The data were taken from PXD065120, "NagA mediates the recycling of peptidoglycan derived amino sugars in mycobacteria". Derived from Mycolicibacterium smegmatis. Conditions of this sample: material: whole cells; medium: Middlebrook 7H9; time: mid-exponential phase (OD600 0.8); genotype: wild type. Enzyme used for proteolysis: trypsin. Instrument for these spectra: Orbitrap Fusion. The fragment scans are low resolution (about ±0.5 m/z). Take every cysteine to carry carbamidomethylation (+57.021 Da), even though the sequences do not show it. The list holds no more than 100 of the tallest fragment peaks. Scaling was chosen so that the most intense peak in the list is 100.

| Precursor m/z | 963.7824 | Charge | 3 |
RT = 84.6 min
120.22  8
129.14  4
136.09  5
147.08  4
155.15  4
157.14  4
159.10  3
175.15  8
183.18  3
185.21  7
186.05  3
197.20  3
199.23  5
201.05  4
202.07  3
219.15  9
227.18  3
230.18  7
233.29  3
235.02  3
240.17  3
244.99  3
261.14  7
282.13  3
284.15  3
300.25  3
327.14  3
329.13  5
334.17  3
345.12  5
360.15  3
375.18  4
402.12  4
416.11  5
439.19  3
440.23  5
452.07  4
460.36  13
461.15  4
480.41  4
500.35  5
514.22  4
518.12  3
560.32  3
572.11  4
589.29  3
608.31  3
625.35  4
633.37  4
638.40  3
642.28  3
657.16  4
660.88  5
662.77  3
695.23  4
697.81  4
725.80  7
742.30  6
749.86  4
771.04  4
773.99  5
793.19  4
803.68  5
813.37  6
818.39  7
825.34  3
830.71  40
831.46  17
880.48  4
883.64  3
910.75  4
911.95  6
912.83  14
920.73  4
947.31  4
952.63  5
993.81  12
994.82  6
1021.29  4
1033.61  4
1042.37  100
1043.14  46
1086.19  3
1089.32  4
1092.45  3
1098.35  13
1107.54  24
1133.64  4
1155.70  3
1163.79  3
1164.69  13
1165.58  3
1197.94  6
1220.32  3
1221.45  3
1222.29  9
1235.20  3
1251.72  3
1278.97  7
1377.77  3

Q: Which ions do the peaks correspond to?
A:
175.15,y1
460.36,y8^2
830.71,y15^2
993.81,y17^2
1042.37,y18^2
219.15,b2
334.17,b3
120.22,immonium F
136.09,immonium Y

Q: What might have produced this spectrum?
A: FADNDDEPYYPINTEADRAVLAAYR, 0.99

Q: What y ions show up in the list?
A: y1, y8, y15, y17 and y18.

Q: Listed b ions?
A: b2 and b3.

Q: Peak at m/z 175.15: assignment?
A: At m/z 175.15: y1, corresponding to the last residue (R), charge 1+.

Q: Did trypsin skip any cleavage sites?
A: 1, located after R18.